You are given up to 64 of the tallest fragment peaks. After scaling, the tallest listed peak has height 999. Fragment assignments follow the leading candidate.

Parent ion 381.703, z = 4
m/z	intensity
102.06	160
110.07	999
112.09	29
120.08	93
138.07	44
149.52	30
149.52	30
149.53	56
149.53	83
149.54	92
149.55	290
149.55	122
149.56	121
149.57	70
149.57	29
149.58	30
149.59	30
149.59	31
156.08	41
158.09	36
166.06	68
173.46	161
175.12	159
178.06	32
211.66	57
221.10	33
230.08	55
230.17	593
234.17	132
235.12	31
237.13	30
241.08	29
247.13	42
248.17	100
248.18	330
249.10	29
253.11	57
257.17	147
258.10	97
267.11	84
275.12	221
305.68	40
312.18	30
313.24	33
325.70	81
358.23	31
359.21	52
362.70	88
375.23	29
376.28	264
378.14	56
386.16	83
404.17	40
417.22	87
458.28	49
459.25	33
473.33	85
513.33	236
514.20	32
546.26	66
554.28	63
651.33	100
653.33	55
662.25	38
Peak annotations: y1 +K(+229.16) 376.28, y2 +H 513.33, y2^2+ 257.17, y3^2+ +H 325.70, y4^2+ +V 375.23, b2 +HH 275.12, b2^2+ 138.07, b3 +E 404.17, b4^2+ +E 267.11, b5 +E 662.25, b3-H2O 386.16, a2 247.13, imm. E 102.06, imm. H 110.07, whole tag 230.17
Match: HHEEEIVHHK(+229.16) (confidence 99%)
Mods: a TMT 6/10/11-plex tag on K10 | Formula: C64[13C]4H103N20[15N]O19 | Calculated mass: 1522.7844 Da | Share of listed intensity explained: 47% | From protein: ATPase inhibitor, mitochondrial (ATP5IF1, Q9UII2) | Protein positions: 73-82 | Taxon: Homo sapiens | Neutral mass: 1522.783 Da

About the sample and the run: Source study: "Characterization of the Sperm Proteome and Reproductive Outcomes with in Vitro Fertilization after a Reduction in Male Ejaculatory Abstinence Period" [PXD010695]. Sample organism: Homo sapiens. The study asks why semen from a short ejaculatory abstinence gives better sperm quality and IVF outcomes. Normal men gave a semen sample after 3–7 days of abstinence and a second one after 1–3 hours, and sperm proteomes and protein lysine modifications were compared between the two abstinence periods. The sample: material: sperm from semen; clinical group: normal. The digestion used trypsin. The peptide ions were fragmented by HCD; the mass spectrometer was Orbitrap Fusion.